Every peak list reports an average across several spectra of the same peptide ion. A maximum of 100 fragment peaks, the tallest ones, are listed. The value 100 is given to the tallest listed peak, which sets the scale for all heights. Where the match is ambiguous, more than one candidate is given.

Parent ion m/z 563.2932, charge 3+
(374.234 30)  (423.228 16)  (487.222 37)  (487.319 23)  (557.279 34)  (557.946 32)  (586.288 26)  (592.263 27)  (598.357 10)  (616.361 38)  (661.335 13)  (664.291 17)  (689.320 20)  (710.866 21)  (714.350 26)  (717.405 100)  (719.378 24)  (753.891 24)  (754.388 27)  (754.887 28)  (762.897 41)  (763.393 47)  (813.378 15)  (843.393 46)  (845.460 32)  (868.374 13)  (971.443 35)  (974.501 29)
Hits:
1) YSVHVQEQTELVQK 99%
Chemical formula: C74H118N20O25
Calculated mass: 1686.8577 Da
Intensity explained: 88%
Bond coverage: 10 of 13
Order taken from the database: V3-H4, V12-K14
Annotated peaks: 374.234 = y3, 423.228 = y7 2+, 487.222 = b4, 487.319 = y4, 557.279 = prec-H2O 3+, 586.288 = b5, 592.263 = b10-H2O 2+, 598.357 = y5-H2O, 616.361 = y5, 661.335 = y11-NH3 2+, 710.866 = y12-NH3 2+, 714.350 = b6, 717.405 = y6, 719.378 = y12 2+, 753.891 = y13-H2O 2+, 754.388 = y13-NH3 2+, 754.887 = y13-NH3 2+ isotope, 762.897 = y13 2+, 763.393 = y13 2+ isotope, 843.393 = b7, 845.460 = y7, 971.443 = b8, 974.501 = y8

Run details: The sample analysed here came from Zea mays. Fragmentation = CID.